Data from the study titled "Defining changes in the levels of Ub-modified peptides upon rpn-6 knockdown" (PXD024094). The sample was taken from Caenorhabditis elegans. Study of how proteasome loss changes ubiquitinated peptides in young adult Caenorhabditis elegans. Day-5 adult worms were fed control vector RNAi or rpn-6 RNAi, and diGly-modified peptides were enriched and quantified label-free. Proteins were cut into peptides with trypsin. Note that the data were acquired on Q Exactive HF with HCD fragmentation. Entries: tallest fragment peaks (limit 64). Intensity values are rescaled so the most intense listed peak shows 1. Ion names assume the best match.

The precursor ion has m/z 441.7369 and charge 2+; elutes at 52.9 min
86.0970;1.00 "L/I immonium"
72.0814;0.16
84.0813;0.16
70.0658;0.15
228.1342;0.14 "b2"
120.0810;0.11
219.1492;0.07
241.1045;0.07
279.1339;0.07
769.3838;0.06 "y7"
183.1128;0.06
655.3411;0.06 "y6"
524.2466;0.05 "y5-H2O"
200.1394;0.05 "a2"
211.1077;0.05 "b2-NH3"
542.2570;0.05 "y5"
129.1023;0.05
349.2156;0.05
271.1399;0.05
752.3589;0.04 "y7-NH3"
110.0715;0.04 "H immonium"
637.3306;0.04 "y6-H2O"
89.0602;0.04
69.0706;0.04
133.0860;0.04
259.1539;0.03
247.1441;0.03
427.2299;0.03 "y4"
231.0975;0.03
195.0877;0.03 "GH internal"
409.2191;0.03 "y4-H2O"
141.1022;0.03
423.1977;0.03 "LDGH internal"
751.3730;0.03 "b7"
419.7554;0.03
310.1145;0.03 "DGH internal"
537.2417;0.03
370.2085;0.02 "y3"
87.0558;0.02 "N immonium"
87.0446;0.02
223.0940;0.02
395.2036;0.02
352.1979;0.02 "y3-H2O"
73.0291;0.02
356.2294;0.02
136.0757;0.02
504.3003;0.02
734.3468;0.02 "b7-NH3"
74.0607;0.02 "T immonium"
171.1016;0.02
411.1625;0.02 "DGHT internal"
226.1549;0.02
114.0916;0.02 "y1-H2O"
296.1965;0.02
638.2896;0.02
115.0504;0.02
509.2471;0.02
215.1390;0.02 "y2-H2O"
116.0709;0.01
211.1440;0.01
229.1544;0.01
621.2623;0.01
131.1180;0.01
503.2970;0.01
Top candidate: INLDGHTL (firm)
Mods: none; Observed mass: 881.459 Da; Peptide ends: one end was not made by the enzyme; Order taken from the database: H6-T7